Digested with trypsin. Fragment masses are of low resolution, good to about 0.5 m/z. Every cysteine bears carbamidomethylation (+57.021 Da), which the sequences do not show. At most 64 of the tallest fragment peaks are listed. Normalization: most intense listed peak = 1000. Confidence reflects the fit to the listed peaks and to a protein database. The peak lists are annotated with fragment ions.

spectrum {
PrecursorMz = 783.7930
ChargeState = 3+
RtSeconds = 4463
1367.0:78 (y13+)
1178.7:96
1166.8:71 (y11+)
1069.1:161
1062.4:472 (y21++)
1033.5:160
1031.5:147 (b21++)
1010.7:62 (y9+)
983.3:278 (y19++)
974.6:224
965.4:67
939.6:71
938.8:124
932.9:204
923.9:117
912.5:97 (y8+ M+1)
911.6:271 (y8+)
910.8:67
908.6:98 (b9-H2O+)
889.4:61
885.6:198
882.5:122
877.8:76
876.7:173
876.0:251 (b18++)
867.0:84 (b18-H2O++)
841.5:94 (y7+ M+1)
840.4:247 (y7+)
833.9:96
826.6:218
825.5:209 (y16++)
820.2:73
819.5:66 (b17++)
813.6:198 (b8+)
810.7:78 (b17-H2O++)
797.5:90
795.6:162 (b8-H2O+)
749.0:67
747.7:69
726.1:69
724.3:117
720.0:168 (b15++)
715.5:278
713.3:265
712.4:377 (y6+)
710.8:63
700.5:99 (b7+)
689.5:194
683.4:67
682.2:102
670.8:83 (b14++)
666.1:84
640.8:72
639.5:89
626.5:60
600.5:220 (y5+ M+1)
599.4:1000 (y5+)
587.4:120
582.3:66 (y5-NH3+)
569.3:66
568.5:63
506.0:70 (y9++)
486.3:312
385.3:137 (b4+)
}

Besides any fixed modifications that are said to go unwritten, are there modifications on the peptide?
No, there is none to report.

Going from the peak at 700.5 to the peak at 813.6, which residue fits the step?
The observed gap, 113.1, agrees with the residue mass of leucine or isoleucine (L/I), 113.1.

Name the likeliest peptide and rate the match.
IISAPFAILGSIGVVAQLPNVNR
Conf.: very strong, 99%

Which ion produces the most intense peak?
Ion y5+ is the peak at m/z 599.4: the last 5 residues (PNVNR), charge 1+.

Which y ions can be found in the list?
y5, y6, y7, y8, y9, y11, y13, y16, y19 and y21.

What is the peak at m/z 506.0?
The peak at m/z 506.0 comes from y9++, that is, the last 9 residues (VAQLPNVNR), charge 2+.

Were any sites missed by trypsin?
It has none.